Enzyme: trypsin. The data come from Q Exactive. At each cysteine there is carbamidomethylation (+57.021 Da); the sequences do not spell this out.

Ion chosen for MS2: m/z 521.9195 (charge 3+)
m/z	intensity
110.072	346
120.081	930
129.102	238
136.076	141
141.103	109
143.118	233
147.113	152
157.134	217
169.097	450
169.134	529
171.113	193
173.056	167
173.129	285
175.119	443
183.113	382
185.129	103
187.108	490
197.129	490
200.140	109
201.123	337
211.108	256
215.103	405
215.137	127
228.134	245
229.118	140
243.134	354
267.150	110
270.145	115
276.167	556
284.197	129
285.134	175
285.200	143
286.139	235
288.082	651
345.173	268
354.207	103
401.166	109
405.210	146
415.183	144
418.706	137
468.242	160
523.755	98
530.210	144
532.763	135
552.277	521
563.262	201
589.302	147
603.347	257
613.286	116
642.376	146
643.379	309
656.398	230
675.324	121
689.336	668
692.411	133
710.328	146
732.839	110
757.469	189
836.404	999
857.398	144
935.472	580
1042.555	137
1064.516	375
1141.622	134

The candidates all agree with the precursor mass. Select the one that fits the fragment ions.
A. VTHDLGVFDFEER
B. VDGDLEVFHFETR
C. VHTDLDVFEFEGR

Option: B; peptide: VDGDLEVFHFETR. Tally of matched b and y ions: 3 for A, 16 for B and 2 for C.

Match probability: 99%
Interpreted peaks: 110.072: imm. H | 120.081: imm. F | 173.056: int. DG | 175.119: y1 | 187.108: a2 | 201.123: int. DL-CO | 215.103: b2 | 215.137: int. LE-CO | 229.118: int. DL | 243.134: int. LE | 276.167: y2 | 285.134: int. FH | 286.139: int. GDL | 288.082: int. DGD | 345.173: y5++ | 401.166: int. DGDL | 405.210: y3 | 415.183: int. GDLE | 418.706: y6++ | 468.242: y7++ | 523.755: y8-H2O++ | 532.763: y8++ | 552.277: y4 | 589.302: y9++ | 675.324: y11++ | 689.336: y5 | 710.328: b7-H2O | 732.839: y12++ | 836.404: y6 | 857.398: b8-H2O | 935.472: y7 | 1064.516: y8